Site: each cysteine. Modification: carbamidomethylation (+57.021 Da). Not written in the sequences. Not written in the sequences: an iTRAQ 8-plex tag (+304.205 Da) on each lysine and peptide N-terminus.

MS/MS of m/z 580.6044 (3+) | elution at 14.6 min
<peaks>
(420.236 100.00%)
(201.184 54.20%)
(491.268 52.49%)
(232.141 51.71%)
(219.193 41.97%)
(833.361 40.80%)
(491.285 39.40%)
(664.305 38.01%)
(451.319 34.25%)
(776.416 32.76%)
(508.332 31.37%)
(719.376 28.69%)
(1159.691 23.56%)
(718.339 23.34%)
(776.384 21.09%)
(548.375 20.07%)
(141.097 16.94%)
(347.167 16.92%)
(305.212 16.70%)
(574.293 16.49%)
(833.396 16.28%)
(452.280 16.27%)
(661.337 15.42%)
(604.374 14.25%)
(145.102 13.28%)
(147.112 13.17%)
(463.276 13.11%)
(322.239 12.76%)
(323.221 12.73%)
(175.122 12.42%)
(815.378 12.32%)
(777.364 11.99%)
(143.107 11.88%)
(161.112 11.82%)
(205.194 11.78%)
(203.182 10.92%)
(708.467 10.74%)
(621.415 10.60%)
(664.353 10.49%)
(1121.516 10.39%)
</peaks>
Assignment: DAIDGMN(deam)GSNLDGR 30%
Measured neutral mass: 1738.791 Da
Identified fragments:
<peaks>
(420.236 100.00%) b1
(201.184 54.20%) ?
(491.268 52.49%) ?
(232.141 51.71%) y2
(219.193 41.97%) ?
(833.361 40.80%) y8
(491.285 39.40%) b2
(664.305 38.01%) ?
(451.319 34.25%) ?
(776.416 32.76%) b5
(508.332 31.37%) ?
(719.376 28.69%) b4
(1159.691 23.56%) ?
(718.339 23.34%) y7
(776.384 21.09%) ?
(548.375 20.07%) ?
(141.097 16.94%) ?
(347.167 16.92%) y3
(305.212 16.70%) whole tag
(574.293 16.49%) y5
(833.396 16.28%) ?
(452.280 16.27%) ?
(661.337 15.42%) y6
(604.374 14.25%) ?
(145.102 13.28%) ?
(147.112 13.17%) ?
(463.276 13.11%) a2
(322.239 12.76%) ?
(323.221 12.73%) ?
(175.122 12.42%) y1
(815.378 12.32%) y8-H2O
(777.364 11.99%) ?
(143.107 11.88%) ?
(161.112 11.82%) ?
(205.194 11.78%) ?
(203.182 10.92%) ?
(708.467 10.74%) ?
(621.415 10.60%) ?
(664.353 10.49%) ?
(1121.516 10.39%) ?
</peaks>

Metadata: The sample originates from Arachis hypogaea. Recorded for this sample: run type: fraction series; material: shell; extract: high-pH reversed-phase peptide fraction; itraq channels: mixed treatment conditions. Protease used: trypsin. Recorded on TripleTOF 5600.